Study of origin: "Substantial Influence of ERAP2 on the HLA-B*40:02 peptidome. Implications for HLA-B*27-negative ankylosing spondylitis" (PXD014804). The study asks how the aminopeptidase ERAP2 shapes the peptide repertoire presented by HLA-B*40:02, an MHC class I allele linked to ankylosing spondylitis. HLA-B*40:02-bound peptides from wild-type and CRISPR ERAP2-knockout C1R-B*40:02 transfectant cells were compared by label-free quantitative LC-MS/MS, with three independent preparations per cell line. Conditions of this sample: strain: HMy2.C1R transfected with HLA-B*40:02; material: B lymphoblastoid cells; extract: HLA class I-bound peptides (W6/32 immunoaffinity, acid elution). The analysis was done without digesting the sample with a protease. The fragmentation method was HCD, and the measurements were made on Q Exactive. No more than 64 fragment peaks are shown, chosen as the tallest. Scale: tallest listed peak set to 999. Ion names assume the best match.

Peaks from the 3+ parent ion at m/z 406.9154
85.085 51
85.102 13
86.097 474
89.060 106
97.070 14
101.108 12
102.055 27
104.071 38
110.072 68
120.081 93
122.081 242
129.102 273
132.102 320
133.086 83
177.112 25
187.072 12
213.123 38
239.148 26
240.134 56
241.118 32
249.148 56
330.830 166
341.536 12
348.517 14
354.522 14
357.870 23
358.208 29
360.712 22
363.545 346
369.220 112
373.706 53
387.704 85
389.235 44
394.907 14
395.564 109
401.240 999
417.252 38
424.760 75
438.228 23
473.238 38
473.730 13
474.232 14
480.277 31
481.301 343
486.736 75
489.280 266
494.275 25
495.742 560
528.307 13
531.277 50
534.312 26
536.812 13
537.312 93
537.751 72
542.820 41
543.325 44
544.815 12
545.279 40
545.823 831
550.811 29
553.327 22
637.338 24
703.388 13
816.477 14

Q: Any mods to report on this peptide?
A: None to report.

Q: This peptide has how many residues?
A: It has 9 residues.

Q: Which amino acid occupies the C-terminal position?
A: Leucine or isoleucine, symbol L/I.

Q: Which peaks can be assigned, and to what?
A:
86.097  imm L/I
101.108  a1
102.055  imm E
120.081  imm F
132.102  y1
240.134  b2-H2O
241.118  b2-NH3
360.712  y5++
401.240  parent-NH3+++
481.301  y7++
536.812  y8-H2O++
537.312  y8-NH3++
545.823  y8++
703.388  y5-NH3
816.477  y6-NH3

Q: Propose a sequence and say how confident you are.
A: KEKLFRERL
Probability correct: 99%
Not ruled out: none

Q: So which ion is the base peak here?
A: The ion parent-NH3+++ accounts for m/z 401.240: the whole peptide after loss of ammonia.